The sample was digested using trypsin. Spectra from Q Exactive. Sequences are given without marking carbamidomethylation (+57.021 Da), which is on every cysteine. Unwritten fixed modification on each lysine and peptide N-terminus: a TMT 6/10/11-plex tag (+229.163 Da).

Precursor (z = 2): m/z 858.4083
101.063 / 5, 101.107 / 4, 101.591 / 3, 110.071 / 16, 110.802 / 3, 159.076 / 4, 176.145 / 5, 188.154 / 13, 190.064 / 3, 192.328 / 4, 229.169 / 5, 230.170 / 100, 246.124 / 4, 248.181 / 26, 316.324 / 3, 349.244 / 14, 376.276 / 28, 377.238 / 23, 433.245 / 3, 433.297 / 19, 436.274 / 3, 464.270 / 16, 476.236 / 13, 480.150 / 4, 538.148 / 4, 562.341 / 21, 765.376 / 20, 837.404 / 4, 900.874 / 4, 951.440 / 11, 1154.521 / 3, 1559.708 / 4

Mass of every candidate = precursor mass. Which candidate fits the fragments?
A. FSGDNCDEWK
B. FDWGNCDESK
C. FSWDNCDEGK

Candidate C. Per candidate, the matched b and y ions number 3 for A, 2 for B and 8 for C.

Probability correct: 99%
Fragment ions:
230.170,intact tag
349.244,a1
376.276,y1
377.238,b1
433.297,y2
436.274,a2
464.270,b2
562.341,y3
765.376,b4
837.404,y5
951.440,y6